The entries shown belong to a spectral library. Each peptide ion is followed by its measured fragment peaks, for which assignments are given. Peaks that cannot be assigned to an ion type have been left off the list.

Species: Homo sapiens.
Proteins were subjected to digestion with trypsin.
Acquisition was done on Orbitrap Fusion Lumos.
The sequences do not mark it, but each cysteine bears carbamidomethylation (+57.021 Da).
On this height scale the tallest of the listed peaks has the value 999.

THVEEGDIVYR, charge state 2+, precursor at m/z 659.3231
136.075 243 Y immonium
175.118 201 y1
185.164 110 int(IV-CO)
211.118 106 a2
213.159 98 int(IV)
239.113 928 b2
338.182 358 b3
550.335 167 y4
608.802 102 y10++
609.302 110 y10++ M+1
722.383 185 y6
851.423 200 y7
962.461 72 b9-H2O
980.466 631 b9
1079.534 999 y9
P(correct): 0.99

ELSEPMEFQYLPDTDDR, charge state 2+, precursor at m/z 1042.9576
175.118 165 y1
215.138 199 a2
290.146 217 y2
358.143 296 int(EPM)
506.222 236 y4
718.301 999 y6
831.380 348 y7
994.449 296 y8
1122.516 193 y9
1269.575 393 y10
1398.616 272 y11
1626.699 373 y13
P(correct): 0.99